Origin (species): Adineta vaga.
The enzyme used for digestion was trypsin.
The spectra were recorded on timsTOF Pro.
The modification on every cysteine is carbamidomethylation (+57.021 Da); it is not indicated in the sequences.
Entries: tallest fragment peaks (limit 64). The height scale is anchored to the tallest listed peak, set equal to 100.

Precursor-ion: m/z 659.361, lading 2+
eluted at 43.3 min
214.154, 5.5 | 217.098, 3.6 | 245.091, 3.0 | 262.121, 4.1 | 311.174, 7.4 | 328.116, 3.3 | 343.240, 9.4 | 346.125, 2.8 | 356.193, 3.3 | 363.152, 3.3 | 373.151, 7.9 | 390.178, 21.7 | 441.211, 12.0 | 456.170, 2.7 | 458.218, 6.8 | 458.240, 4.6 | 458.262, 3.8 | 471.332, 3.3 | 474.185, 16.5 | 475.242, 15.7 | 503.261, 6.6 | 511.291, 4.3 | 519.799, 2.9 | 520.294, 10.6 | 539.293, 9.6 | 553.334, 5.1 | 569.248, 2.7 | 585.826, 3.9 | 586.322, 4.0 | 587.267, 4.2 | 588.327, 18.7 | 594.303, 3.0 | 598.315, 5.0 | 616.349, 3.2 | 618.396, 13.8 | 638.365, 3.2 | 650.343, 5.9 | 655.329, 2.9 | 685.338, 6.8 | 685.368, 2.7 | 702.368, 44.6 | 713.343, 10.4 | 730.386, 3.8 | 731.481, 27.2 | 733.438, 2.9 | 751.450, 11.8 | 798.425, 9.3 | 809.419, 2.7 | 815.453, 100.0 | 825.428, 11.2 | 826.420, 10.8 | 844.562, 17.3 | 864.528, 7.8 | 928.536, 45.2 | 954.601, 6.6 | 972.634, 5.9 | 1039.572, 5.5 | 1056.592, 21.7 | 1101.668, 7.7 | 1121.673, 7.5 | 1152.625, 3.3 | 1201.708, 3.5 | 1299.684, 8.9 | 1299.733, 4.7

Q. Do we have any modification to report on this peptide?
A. No.

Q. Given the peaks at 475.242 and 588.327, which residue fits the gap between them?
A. Peak-to-peak difference 113.085; matches leucine or isoleucine (L/I), residue mass 113.084.

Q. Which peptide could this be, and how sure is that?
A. {"FNQILNIYHR": "99%"}

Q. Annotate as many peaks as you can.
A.
  475.242 y3
  588.327 y4
  702.368 y5
  815.453 y6
  928.536 y7
  1056.592 y8
  585.826 y9^2
  262.121 b2
  390.178 b3
  503.261 b4
  616.349 b5
  730.386 b6
  458.218 y3-NH3
  685.338 y5-NH3
  798.425 y6-NH3
  1039.572 y8-NH3
  520.294 y8-NH3^2
  245.091 b2-NH3
  373.151 b3-NH3
  356.193 int(NQI)
  586.322 y9^2 iso1